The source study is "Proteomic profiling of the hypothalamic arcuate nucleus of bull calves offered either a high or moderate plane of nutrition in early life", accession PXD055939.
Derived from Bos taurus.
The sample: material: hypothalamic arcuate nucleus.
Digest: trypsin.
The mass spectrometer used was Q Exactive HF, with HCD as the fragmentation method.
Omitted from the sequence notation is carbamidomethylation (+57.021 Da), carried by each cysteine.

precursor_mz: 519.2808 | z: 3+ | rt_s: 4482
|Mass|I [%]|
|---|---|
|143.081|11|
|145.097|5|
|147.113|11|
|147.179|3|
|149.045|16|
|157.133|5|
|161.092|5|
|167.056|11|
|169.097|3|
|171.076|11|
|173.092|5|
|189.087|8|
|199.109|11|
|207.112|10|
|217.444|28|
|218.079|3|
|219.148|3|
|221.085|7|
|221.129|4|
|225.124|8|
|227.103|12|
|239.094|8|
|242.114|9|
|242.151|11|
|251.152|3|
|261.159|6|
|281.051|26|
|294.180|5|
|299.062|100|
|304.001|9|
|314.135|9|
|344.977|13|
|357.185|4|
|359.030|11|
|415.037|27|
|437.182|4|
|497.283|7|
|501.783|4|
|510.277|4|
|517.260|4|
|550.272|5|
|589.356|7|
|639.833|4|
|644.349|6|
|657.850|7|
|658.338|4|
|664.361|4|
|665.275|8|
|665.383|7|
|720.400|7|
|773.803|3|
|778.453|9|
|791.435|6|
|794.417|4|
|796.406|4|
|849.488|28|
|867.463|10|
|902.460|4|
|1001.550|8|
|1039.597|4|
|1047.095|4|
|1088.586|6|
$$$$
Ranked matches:
* LQPESPFLFHVNK | strong
Mods: none; Monoisotopic mass: 1554.8195 Da; Error: +0.7 ppm; Bonds covered: 7 of 12; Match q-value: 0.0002; Protein: Nuclear pore complex protein Nup50 (NUP50, A0AAA9TU20); Taxon: Bos taurus; Order not shown by the fragments: L1-Q2, P3-E4, P6-L8, H10-V11
Peak identities: 147.113 is y1; 261.159 is y2; 497.283 is y4; 644.349 is y5; 1001.550 is y8; 1088.586 is y9; 657.850 is y11++; 242.151 is b2; 225.124 is b2-NH3; 639.833 is b11-NH3++